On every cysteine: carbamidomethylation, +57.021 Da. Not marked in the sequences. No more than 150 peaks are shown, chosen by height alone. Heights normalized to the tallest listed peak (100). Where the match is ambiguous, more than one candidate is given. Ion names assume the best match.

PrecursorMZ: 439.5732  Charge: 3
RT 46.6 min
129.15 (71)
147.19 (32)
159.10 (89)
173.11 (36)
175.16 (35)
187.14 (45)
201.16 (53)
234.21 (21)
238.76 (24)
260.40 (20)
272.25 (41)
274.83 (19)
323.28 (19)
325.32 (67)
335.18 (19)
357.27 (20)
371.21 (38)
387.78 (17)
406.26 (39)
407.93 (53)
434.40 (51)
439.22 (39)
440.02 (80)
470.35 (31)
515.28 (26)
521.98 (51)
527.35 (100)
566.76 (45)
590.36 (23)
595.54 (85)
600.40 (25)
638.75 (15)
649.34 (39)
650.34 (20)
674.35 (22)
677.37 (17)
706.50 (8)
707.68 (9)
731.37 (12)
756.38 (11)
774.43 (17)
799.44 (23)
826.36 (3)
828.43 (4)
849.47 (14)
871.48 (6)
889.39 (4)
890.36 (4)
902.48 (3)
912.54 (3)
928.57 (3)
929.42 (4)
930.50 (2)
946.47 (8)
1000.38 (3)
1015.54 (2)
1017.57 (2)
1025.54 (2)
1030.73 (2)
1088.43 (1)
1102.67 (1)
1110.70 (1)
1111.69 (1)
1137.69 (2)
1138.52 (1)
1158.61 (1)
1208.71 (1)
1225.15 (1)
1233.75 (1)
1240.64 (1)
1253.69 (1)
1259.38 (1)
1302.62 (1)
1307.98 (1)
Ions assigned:
129.15	y1-H2O
147.19	y1
159.10	a2
187.14	b2
234.21	y2
260.40	y5(2+)
272.25	a3
335.18	y3
387.78	y8(2+)
406.26	y4
515.28	a5
590.36	y6
600.40	y12-H2O(2+)
677.37	y7
756.38	y8-H2O
774.43	y8
871.48	y9-H2O
889.39	y9
1000.38	y10-NH3
1017.57	y10
Interpretation: VSLQDPSALATSK
Assignment confidence: 99%
PTMs: none
Formula: C56H97N15O21
Bond coverage: 11 of 12
Species: Mus musculus
Neutral mass: 1315.698 Da
Residues the ladder does not order: V1-S2

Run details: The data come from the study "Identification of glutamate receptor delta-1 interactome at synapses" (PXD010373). The biological source of the sample is Mus musculus. The study maps proteins that bind the glutamate receptor delta-1 (GluD1) at developing synapses, to explain how it organises inhibitory synapses. GluD1 was immunoprecipitated from synaptic membrane fractions of postnatal day 15 mouse brains in three independent replicates, each compared with a control pull-down using total rabbit IgG. Recorded for this sample: strain: Swiss; material: brain synaptic membrane fraction; time: postnatal day 15; extract: immunoprecipitation, on-bead tryptic digest. Enzyme used for proteolysis: trypsin. MS/MS on Orbitrap Fusion Lumos, fragmentation by HCD. Fragment masses are of low resolution, good to about 0.5 m/z.